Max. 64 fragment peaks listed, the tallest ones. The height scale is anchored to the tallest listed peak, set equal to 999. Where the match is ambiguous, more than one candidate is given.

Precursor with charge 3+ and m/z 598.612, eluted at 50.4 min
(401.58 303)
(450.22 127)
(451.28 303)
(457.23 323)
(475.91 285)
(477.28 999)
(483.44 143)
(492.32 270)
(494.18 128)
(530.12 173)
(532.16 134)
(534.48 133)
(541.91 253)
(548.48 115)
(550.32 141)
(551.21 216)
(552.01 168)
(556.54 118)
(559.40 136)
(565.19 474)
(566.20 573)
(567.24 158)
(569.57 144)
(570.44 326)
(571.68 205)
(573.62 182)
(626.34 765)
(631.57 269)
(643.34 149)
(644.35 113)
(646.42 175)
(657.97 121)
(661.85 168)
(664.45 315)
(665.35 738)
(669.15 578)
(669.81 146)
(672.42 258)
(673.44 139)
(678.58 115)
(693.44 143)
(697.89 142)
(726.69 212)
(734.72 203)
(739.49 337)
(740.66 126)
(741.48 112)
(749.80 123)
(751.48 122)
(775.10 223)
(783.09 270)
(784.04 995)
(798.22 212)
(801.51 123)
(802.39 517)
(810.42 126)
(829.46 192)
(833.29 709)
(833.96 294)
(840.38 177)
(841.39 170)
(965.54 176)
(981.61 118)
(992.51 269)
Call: KVNDGEWYHVDFQ(+0.98)R (prob. 95%)
PTMs: deamidation on Q13
Monoisotopic mass: 1792.8169 Da
Observed mass: 1792.814 Da
Order not fixed by the main ion series: N3-D4, G5-E6, F12-Q13
Fragment matches: 784.04 [y12^2+], 665.35 [y5], 833.29 [y13^2+], 669.15 [y10^2+], 566.20 [y4], 802.39 [y6], 565.19 [b9^2+], 457.23 [b4], 451.28 [y3], 992.51 [b8], 672.42 [b11^2+], 829.46 [b7], 965.54 [y7], 567.24 [y4 isotope], 643.34 [b6], 483.44 [y7^2+], 810.42 [b13^2+]

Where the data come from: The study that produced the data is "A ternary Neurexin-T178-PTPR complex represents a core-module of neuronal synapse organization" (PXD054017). The study's record names Mus musculus and Rattus norvegicus. The sample: material: brain membrane fraction; treatment: affinity purification with anti-NRX1A; method: Orbitrap Elite, CID top10. The protein sample was treated with trypsin for digestion. Fragmentation: CID. Fragment tolerance: 0.5 m/z.